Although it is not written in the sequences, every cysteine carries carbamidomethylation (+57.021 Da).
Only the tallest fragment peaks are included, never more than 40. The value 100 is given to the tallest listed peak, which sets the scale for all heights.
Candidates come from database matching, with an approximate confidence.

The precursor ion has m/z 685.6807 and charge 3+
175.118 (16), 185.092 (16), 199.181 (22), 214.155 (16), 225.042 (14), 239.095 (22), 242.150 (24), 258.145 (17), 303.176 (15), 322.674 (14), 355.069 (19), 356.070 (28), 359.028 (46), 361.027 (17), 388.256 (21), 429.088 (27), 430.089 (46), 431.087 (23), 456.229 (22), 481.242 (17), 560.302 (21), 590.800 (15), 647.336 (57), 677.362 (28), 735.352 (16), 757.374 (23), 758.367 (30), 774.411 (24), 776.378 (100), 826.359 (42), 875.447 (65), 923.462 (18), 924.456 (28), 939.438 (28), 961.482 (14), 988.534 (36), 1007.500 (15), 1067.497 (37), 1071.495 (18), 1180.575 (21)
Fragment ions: y3 +LQK 388.256; y5 +GD 560.302; y6 +S 647.336; y7 +E 776.378; y8 +V 875.447; y9 +L 988.534; b6 826.359; b7 +I 939.438; b8 +Q 1067.497; b9 +L 1180.575; b9++ 590.800; y2-NH3 258.145; y7-H2O 758.367; internal IQ-CO 214.155; internal IQ 242.150
Top candidate: KIYTCCIQLVESGDLQK
Posterior probability: 0.99
Other possibilities: none
PTMs: only the fixed ones
Protein: Fanconi anemia group I protein (FANCI, Q9NVI1)
Species: Homo sapiens
Observed mass: 2054.020 Da
Order taken from the database: K1-C6, G13-D14, L15-K17

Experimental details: The sample material stems from Homo sapiens. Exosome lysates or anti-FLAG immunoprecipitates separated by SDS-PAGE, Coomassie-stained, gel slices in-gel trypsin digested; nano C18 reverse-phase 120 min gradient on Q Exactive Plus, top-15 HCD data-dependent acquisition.